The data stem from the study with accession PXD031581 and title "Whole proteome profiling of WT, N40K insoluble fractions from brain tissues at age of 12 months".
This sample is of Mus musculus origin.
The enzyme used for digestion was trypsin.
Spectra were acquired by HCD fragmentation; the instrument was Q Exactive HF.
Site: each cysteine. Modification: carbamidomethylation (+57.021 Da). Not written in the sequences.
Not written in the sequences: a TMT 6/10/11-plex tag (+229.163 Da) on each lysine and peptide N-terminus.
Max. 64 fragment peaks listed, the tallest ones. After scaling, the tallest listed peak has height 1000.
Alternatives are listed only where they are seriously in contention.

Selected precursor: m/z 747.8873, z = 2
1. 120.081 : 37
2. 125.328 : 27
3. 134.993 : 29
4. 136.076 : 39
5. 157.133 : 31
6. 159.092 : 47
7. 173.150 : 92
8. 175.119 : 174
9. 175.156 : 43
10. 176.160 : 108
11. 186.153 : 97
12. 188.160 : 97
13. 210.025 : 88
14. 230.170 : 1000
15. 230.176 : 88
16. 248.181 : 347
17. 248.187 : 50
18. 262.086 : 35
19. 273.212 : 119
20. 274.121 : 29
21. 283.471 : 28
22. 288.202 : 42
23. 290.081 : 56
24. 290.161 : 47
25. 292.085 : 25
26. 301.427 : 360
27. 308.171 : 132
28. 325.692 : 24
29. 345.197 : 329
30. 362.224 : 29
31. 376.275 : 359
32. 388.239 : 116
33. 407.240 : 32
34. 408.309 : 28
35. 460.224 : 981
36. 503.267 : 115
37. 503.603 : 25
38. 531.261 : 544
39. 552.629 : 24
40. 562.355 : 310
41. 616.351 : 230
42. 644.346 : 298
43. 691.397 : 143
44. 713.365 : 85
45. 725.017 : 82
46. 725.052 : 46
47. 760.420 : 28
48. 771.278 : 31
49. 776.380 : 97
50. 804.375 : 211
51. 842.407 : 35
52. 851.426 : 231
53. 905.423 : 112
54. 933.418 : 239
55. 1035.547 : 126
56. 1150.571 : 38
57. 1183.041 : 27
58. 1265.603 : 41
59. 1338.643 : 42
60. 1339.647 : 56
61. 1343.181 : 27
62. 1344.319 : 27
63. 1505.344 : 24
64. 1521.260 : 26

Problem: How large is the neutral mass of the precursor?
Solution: 1493.760 Da, which is the difference m/z − 1.00728 multiplied by 2.

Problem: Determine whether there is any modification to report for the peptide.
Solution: The answer is no.

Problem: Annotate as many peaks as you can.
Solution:
- 376.275: y1
- 562.355: y2
- 691.397: y3
- 851.426: y4
- 1035.547: y6
- 1150.571: y7
- 345.197: b1
- 460.224: b2
- 531.261: b3
- 644.346: b4
- 804.375: b5
- 933.418: b6
- 503.267: a3
- 616.351: a4
- 776.380: a5
- 905.423: a6
- 262.086: int(CE-28)
- 274.121: int(IC)
- 290.081: int(CE)
- 159.092: imm(W)
- 230.170: tag ion

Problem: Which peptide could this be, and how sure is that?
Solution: DDAICEWK
Certainty: 99%

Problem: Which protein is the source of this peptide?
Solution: Nucleoside diphosphate kinase homolog 7 (Nme7, Q9QXL8), residues 185 to 192.

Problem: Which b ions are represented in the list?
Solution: b1, b2, b3, b4, b5 and b6.